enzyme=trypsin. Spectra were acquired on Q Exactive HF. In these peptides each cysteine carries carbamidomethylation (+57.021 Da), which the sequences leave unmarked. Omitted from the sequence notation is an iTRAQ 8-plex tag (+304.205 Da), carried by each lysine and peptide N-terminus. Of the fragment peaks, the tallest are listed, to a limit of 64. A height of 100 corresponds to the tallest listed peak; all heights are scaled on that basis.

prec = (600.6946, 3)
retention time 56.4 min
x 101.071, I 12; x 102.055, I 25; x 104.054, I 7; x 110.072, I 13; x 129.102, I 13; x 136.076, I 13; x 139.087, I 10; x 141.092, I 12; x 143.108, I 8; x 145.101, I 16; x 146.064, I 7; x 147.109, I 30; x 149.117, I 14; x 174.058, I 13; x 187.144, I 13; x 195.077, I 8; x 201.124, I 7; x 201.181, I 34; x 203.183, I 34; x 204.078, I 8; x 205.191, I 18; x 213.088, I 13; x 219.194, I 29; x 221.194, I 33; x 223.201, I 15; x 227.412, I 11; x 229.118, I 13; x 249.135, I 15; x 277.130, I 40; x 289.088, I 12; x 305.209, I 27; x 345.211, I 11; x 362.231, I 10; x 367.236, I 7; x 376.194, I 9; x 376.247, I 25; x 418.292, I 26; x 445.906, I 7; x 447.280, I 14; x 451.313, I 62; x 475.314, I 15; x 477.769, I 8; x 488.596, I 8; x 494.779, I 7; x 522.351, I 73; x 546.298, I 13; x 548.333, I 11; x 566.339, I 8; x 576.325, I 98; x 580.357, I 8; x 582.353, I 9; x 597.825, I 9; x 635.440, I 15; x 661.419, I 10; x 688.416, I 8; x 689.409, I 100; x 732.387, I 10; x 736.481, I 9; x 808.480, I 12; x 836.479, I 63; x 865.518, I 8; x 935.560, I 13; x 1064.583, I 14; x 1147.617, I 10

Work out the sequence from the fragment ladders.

Since the precursor at m/z 600.6946 has charge 3+, its neutral mass is 1799.062 Da.

y series, read from the C-terminus, beginning at water plus a proton (19.018):
y1 451.313: +432.295 = K(+304.21)
y2 522.351: +71.038 = A
y3 635.440: +113.089 = L/I
y4 736.481: +101.041 = T
y5 865.518: +129.037 = E
Difference between MH+ and the last y ion: 934.55 = an unread stretch

b series, read from the N-terminus, beginning at a proton (1.007):
b1 376.247: +375.240 = A with the terminal +304.21
b2 447.280: +71.033 = A
b3 576.325: +129.045 = E
b4 689.409: +113.084 = L/I
b5 836.479: +147.070 = F
b7 1064.583: +228.104 = a gap consistent with D + L/I, or E + V, or M + P, or N + N

Joining the ladders at b 836.479 and y 865.518: 99.08 = V

It matches AAELFVETIAK, which is 1799.065 Da by calculation. Caveat: nothing in these steps tells L from I.

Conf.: 0.99
Peak assignments: {"y(1)": 451.313, "y(2)": 522.351, "y(3)": 635.440, "y(4)": 736.481, "y(5)": 865.518, "b(1)": 376.247, "b(2)": 447.280, "b(3)": 576.325, "b(4)": 689.409, "b(5)": 836.479, "b(7)": 1064.583, "b(8)-H2O": 1147.617, "a(3)": 548.333, "a(5)": 808.480, "internal-VE-CO": 201.124, "internal-VE": 229.118, "immonium E": 102.055, "whole tag": 305.209}